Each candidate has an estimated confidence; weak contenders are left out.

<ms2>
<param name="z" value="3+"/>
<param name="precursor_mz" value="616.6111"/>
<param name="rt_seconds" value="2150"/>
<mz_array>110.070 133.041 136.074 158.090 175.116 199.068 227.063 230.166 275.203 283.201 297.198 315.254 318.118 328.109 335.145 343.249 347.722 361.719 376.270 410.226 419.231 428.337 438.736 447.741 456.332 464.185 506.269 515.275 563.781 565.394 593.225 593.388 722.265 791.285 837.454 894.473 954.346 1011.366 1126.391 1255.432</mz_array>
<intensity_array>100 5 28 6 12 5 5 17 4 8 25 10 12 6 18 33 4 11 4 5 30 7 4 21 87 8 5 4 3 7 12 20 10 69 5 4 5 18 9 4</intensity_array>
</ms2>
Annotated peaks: y1 = 175.12, y2 = 335.15, y3 = 464.19, y4 = 593.23, y5 = 722.27, y6 = 791.29, y7 = 954.35, y8 = 1011.37, y9 = 1126.39, y10 = 1255.43, b1 = 343.25, b2 = 456.33, b3 = 593.39, b3++ = 297.20, b4++ = 361.72, b5 = 837.45, b5++ = 419.23, b6 = 894.47, b6++ = 447.74, b8++ = 563.78, y1-NH3 = 158.09, y2-NH3 = 318.12, b5-H2O++ = 410.23, b6-H2O++ = 438.74, a1 = 315.25, a2 = 428.34, a3 = 565.39, internal S[Dehydrated]E = 199.07, internal S[Dehydrated]EE = 328.11, immonium H = 110.07, immonium C(cam) = 133.04, immonium Y = 136.07, intact tag = 230.17
Suggested sequence: [TMT6plex]-IIHEDGYS[Dehydrated]EEEC[Carbamidomethyl]R (fairly high)
Formula: C75[13C]4H119N20[15N]O28S
Theoretical neutral mass: 1846.8359 Da
Backbone bonds with an ion: 12 of 12
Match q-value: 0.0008
Source protein: Guanine nucleotide-binding protein G(i) subunit alpha-2 (Gnai2, P08752)
Position in protein: 55-67
Protein's organism: Mus musculus
Stretches of unproven order: none

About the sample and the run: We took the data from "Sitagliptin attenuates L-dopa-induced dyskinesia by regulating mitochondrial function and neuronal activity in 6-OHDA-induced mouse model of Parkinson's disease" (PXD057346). In terms of species, the sample is from Mus musculus. Experimental condition: run type: fraction series; material: striatum; mixed conditions: vehicle + L-dopa and sitagliptin + L-dopa; fraction: fraction 01. Digestion: trypsin. Peptides were fragmented with HCD and the spectra were recorded on Orbitrap Exploris 240.